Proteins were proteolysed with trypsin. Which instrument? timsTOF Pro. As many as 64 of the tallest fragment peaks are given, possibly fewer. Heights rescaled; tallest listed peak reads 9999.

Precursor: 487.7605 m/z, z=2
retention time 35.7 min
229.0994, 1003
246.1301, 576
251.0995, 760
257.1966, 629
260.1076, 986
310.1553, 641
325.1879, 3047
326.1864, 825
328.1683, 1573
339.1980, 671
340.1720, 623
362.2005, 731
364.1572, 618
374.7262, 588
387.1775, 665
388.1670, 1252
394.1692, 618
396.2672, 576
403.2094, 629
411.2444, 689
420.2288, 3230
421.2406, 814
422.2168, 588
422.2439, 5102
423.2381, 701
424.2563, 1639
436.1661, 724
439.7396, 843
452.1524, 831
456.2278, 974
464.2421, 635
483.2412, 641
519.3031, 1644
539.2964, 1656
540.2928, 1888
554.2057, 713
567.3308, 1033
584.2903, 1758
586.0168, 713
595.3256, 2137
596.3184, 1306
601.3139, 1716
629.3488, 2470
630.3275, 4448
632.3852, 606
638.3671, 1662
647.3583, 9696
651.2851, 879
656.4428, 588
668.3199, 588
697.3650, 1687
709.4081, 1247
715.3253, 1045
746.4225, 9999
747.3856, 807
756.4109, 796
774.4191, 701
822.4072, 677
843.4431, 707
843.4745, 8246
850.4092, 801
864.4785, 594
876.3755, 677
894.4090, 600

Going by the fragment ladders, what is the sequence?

A neutral mass of 973.506 Da follows from the precursor at m/z 487.7605 with charge 2+.

y ions in order from the C-terminus, measured from water plus a proton (19.018):
y? 420.2288: +401.2110 = residues left unassigned
y? 519.3031: +99.0743 = V
y? 647.3583: +128.0552 = Q
y? 746.4225: +99.0642 = V
y? 843.4745: +97.0520 = P
Delta mass, final y ion to intact peptide (MH+): 131.04 = M

b-ion ladder, read starting at the N-terminus, from a single proton (1.007):
b2 229.0994: +228.0921 = perhaps D + L/I, or E + V, or M + P, or N + N (order unknown)
b3 328.1683: +99.0689 = V
b4 456.2278: +128.0595 = Q
b6 715.3253: +259.0975 = perhaps C(+57.02) + V, or M + Q (order unknown)
Last b -> MH+ - H2O (whole peptide): 241.18 = perhaps K + L/I (order unknown)

b 715.3253 plus y 420.2288 differs from the neutral mass plus two protons by 160.03 = C(+57.02)

Combined: MPVQVC(cam)(241.18 Da). These steps give only the mass of each gap.

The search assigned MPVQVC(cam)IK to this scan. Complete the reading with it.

IK accounts for the 241.18 gap (calc. 241.179).
Whole peptide: calculated 973.509 Da, measured 973.506.

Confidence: 99%
Ions assigned:
746.4225: y6
647.3583: y5
843.4745: y7
422.2439: y7^2
630.3275: y5-NH3
420.2288: y3
325.1879: internal PVQ
584.2903: internal PVQVC(cam)
519.3031: y4
424.2563: internal PVQV
328.1683: b3
388.1670: internal QVC(cam)
715.3253: b6
229.0994: b2
260.1076: internal VC(cam)
456.2278: b4
310.1553: b3-H2O